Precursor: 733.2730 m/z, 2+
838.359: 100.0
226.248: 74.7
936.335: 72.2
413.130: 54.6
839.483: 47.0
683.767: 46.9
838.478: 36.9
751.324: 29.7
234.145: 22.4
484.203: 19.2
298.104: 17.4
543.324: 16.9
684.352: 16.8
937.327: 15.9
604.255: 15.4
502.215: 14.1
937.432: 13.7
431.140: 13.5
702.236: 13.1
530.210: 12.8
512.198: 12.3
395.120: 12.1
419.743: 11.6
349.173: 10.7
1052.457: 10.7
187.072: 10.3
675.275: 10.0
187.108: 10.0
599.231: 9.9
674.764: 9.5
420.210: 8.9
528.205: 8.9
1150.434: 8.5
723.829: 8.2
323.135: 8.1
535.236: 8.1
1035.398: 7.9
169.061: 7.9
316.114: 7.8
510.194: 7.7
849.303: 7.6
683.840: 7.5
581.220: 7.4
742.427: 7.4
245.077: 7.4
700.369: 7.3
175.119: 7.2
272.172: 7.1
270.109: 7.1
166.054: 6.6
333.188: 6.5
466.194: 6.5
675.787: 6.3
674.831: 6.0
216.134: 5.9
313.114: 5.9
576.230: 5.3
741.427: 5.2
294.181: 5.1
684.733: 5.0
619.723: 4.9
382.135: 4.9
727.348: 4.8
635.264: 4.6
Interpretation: EGEDVSFS[+79.9663]DADSK 99%
Modifications: phosphorylation on S8; Elemental formula: C56H85N14O30P; Precursor mass error: +1.4 ppm; Intensity explained: 52%; Backbone bonds with an ion: 10 of 12
Fragment ions:
ion	m/z
b2-H2O	169.061
b2	187.072
internal VS	187.108
y2-H2O	216.134
y2	234.145
internal ED	245.077
b3-H2O	298.104
b3	316.114
y3	349.173
b4-H2O	413.130
y4	420.210
b4	431.140
a5	502.215
b5-H2O	512.198
b5	530.210
y5	535.236
b6-H2O	599.231
y6-H3PO4	604.255
y6	702.236
y7-H3PO4	751.324
y8-H3PO4	838.359
y7	849.303
y8	936.335
y9-H3PO4	937.432
y9	1035.398
y10-H3PO4	1052.457
y10	1150.434

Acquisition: Material from Arabidopsis thaliana was analysed. Sample details: strain: Col-0; genotype: wild type; material: root; treatment: abscisic acid (ABA); dose: 50 µM; time: 0 min; extract: phosphopeptide enrichment (HAMMOC). Protease used: trypsin. Instrument: Q Exactive (fragmentation by HCD).